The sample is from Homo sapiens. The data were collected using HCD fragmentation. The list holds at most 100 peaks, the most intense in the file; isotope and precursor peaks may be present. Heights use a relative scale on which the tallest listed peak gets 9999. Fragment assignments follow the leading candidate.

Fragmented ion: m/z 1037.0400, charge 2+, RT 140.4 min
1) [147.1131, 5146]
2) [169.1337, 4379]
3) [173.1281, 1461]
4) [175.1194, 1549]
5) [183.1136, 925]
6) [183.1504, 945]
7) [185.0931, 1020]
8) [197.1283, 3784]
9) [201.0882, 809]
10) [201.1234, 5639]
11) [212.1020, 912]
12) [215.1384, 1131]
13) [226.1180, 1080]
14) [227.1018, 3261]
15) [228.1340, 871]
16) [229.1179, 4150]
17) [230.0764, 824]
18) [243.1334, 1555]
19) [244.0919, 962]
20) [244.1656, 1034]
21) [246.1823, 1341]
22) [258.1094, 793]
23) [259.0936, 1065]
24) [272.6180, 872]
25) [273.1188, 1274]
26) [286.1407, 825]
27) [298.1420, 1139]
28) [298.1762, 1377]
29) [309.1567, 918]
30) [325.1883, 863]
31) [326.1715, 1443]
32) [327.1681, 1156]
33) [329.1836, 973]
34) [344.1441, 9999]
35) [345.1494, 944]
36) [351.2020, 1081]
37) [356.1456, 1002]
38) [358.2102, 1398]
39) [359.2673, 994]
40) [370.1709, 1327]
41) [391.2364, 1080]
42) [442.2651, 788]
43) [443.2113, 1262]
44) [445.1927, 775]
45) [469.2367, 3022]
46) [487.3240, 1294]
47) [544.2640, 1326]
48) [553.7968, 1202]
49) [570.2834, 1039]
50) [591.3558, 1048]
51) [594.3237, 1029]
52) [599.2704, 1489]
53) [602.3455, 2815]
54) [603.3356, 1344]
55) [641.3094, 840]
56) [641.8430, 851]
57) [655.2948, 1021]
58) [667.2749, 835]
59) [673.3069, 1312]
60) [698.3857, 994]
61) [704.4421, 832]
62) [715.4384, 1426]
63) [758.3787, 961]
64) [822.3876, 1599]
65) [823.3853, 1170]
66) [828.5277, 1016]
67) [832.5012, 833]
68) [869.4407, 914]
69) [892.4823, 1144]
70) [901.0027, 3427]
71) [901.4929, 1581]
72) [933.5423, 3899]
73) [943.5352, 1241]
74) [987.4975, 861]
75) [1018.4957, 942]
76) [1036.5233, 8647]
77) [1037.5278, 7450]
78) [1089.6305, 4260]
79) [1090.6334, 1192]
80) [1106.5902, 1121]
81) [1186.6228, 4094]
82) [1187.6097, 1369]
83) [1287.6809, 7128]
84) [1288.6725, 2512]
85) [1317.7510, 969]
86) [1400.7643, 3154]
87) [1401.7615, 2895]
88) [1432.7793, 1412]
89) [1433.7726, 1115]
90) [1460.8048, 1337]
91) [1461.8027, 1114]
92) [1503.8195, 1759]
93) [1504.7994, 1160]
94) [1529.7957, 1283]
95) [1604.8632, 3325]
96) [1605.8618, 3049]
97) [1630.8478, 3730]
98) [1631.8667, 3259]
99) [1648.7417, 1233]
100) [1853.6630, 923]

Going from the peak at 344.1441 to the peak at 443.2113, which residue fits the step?
Spacing 99.0672 -> valine (V), residue mass 99.0684.

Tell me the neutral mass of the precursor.
2072.065 Da. Working: subtract the proton mass 1.00728 from the m/z, then multiply by 2.

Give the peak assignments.
147.11 (y(1)+ +K) | 246.18 (y(2)+ +V) | 359.27 (y(3)+ +L) | 487.32 (y(4)+ +Q) | 602.35 (y(5)+ +D) | 715.44 (y(6)+ +L) | 828.53 (y(7)+ +L) | 943.54 (y(8)+ +D) | 1186.62 (y(10)+ +NE) | 1287.68 (y(11)+ +T) | 1400.76 (y(12)+ +L) | 1529.80 (y(13)+ +E) | 1630.85 (y(14)+ +T) | 229.12 (b(2)+ +DL) | 344.14 (b(3)+ +D) | 443.21 (b(4)+ +V) | 544.26 (b(5)+ +T) | 673.31 (b(6)+ +E) | 655.29 (b(6)-H2O+) | 869.44 (b(8)-H2O+) | 201.12 (a(2)+) | 329.18 (internal-LTN) | 445.19 (internal-DVTE) | 345.15 (b(3)+ iso1) | 1401.76 (y(12)+ iso1)

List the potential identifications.
DLDVTELTNEDLLDQLVK (fairly high)